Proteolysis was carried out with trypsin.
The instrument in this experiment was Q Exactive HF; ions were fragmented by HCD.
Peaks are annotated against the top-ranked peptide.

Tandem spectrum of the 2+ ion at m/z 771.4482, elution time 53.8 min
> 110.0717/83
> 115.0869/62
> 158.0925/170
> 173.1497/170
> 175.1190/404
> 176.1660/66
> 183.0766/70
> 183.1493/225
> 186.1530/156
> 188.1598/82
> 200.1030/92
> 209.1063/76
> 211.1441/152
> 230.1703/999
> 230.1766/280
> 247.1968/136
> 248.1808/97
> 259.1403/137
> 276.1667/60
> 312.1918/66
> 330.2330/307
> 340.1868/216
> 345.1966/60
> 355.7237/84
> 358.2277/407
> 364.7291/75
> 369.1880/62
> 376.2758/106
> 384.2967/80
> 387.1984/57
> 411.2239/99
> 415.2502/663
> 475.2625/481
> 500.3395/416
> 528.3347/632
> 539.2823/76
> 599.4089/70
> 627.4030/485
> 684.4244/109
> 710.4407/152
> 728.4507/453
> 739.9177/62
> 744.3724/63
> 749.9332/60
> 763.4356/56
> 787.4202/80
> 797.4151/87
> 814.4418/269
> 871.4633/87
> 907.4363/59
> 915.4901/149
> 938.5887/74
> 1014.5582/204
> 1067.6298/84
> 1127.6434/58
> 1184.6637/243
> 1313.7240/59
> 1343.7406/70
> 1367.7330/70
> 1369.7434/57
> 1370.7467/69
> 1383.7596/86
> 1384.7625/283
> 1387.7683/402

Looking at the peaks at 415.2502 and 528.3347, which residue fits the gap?
Gap 113.0845: leucine or isoleucine (L/I), residue mass 113.0841.

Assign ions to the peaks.
y1 +R	175.12
y2 +T	276.17
y4 +AQ	475.26
y7 +PIE	814.44
y8 +T	915.49
y9 +V	1014.56
y10 +I	1127.64
y11 +G	1184.66
b1 +(tmt)-Q	358.23
b2 +G	415.25
b3 +I	528.33
b4 +V	627.40
b5 +T	728.45
b7 +PI	938.59
b8 +E	1067.63
y1-NH3	158.09
y2-NH3	259.14
y3-NH3	387.20
y7-NH3	797.42
b5-H2O	710.44
a1	330.23
a3	500.34
a4	599.41
int(PI-CO)	183.15
int(AQ)	200.10
int(PI)	211.14
int(TPI)	312.19
int(PIE)	340.19
int(PIEA)	411.22
int(PIEAQ)	539.28
tag ion	230.17

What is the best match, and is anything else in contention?
(tmt)-QGIVTPIEAQTR
ID confidence: very strong